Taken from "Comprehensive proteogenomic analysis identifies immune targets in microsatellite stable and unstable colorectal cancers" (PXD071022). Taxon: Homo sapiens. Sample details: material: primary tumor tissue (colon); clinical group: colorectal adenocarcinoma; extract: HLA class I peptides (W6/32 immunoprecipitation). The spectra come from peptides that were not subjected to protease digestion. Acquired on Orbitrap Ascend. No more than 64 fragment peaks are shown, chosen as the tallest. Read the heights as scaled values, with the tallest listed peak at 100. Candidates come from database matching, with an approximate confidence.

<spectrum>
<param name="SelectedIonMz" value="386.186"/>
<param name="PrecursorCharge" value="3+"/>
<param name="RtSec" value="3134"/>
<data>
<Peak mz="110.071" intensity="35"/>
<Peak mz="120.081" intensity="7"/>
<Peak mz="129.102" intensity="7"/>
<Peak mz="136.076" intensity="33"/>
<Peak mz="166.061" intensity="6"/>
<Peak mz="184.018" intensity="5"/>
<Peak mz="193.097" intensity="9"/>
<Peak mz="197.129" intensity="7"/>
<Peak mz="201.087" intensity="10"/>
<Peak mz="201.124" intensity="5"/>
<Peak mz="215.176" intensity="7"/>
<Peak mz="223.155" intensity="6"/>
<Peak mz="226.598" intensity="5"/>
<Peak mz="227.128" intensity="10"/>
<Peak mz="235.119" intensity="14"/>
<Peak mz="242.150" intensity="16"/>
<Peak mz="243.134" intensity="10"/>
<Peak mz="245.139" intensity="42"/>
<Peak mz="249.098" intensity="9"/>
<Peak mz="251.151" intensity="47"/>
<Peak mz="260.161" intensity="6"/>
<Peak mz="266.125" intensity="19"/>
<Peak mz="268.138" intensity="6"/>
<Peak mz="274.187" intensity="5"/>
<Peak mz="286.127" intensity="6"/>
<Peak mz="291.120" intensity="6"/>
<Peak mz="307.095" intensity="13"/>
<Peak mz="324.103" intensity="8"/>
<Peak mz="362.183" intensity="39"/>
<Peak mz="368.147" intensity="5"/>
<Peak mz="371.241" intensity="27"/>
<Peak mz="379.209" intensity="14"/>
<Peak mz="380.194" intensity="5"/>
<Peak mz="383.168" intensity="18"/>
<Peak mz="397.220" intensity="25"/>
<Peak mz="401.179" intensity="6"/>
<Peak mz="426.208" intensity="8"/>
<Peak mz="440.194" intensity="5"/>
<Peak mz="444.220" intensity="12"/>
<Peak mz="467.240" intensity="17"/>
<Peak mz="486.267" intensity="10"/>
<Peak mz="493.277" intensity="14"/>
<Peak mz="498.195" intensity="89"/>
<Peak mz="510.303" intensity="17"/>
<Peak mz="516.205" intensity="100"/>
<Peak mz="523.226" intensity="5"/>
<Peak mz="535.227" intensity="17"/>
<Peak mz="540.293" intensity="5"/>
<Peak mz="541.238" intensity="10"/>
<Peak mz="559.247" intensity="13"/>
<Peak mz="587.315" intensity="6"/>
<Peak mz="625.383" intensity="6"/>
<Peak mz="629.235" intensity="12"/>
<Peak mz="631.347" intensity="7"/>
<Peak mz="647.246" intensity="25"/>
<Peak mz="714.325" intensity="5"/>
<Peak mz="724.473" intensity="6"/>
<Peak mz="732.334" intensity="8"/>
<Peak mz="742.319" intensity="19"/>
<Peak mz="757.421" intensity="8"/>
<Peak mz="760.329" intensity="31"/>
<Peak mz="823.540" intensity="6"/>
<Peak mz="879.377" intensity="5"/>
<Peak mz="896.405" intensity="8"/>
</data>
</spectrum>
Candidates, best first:
  ERDDMIHQL: high
Cleavages seen: 5 of 8
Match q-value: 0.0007
Protein match: Nuclear pore complex protein Nup205 (NUP205, Q92621)
Protein's organism: Homo sapiens
Precursor neutral mass: 1155.536 Da
Peak annotations: y2 = 260.161 | y3 = 397.220 | y4 = 510.303 | b3 = 401.179 | b4 = 516.205 | b5 = 647.246 | b6 = 760.329 | y2-H2O = 242.150 | y2-NH3 = 243.134 | y3-H2O = 379.209 | y3-NH3 = 380.194 | y4-NH3 = 493.277 | b2-H2O = 268.138 | b3-H2O = 383.168 | b4-H2O = 498.195 | b5-H2O = 629.235 | b6-H2O = 742.319 | b7-H2O = 879.377 | b7-H2O++ = 440.194 | a6 = 732.334 | internal IH-CO = 223.155 | internal IH = 251.151 | internal HQ = 266.125 | H immonium = 110.071
Probably co-isolated: YPHGITDVRP (3+), giving y3 = 371.241 | y4 = 486.267 | y5 = 587.315 | y7 = 757.421